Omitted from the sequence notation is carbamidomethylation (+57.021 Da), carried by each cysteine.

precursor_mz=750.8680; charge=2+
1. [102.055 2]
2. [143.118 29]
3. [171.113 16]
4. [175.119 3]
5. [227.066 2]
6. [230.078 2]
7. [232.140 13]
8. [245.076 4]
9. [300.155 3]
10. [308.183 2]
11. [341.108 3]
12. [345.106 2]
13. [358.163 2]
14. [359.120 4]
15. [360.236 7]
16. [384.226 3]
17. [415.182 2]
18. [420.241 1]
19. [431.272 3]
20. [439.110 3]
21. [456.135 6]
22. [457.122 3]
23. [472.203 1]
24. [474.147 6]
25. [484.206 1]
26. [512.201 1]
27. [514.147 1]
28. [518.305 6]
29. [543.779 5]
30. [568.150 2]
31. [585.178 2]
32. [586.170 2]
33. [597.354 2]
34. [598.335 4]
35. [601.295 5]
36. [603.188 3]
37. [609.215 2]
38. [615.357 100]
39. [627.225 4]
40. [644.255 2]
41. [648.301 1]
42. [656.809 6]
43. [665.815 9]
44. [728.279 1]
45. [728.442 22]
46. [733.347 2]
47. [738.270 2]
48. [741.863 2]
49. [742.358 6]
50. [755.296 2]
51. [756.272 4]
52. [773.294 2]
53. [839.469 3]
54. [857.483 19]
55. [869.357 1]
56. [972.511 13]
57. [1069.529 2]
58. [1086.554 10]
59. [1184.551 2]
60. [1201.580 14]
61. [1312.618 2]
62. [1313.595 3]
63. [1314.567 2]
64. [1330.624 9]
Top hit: GIEDNDELPSAKGR
Confidence: 99%
Not ruled out: none close
Modified residues: none
Elemental formula: C61H101N19O25
Matched intensity: 90%
Measured neutral mass: 1499.721 Da
Explained peaks: imm. E = 102.06; a2 = 143.12; b2 = 171.11; y1 = 175.12; ED-H2O internal = 227.07; DN internal = 230.08; y2 = 232.14; ED internal = 245.08; b3 = 300.16; EDN-H2O internal = 341.11; DND internal = 345.11; IED internal = 358.16; EDN internal = 359.12; y3 = 360.24; PSAK internal = 384.23; b4 = 415.18; y8-H2O++ = 420.24; y4 = 431.27; IEDN internal = 472.20; EDND internal = 474.15; b5-NH3 = 512.20; y5 = 518.31; y10++ = 543.78; y6-NH3 = 598.34; y11++ = 601.30; y6 = 615.36; b6-NH3 = 627.23; b6 = 644.26; y12-H2O++ = 656.81; y12++ = 665.82; y7 = 728.44; p-H2O++ = 741.86; p-NH3++ = 742.36; b7-NH3 = 756.27; b7 = 773.29; y8-H2O = 839.47; y8 = 857.48; b8-NH3 = 869.36; y9 = 972.51; y10-NH3 = 1069.53; y10 = 1086.55; y11-NH3 = 1184.55; y11 = 1201.58; y12-H2O = 1312.62; y12-NH3 = 1313.60; y12 = 1330.62

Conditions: The sample: run type: standard. Fragmentation mode: HCD. The peptides are synthetic standards.